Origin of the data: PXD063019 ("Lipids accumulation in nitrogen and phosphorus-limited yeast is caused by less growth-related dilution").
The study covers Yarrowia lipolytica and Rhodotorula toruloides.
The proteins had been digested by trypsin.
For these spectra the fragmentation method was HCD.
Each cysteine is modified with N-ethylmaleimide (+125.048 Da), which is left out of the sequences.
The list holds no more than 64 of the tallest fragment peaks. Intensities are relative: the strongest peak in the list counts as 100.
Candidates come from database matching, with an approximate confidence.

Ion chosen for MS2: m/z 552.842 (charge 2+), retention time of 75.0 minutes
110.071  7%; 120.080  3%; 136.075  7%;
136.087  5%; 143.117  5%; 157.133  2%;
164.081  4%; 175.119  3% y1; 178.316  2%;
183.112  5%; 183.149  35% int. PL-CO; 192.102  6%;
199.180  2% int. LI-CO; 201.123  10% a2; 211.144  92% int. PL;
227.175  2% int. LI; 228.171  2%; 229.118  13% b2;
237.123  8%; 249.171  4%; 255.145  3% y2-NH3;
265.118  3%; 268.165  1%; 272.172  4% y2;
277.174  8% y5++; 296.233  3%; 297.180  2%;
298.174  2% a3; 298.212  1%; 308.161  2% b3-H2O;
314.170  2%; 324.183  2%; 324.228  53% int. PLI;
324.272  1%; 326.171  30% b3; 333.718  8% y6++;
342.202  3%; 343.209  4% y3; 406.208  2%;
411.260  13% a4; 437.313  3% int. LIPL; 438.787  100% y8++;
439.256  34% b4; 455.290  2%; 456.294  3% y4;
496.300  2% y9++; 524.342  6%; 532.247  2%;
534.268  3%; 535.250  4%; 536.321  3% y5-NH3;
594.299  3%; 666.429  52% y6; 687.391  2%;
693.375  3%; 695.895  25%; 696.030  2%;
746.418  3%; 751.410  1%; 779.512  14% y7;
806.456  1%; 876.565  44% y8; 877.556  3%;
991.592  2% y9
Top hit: LDPLIPLAPR (very high)
PTMs: none; Elemental formula: C52H89N13O13; Calculated mass: 1103.6703 Da; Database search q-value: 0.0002; Neutral mass: 1103.669 Da; Order not fixed by the main ion series: none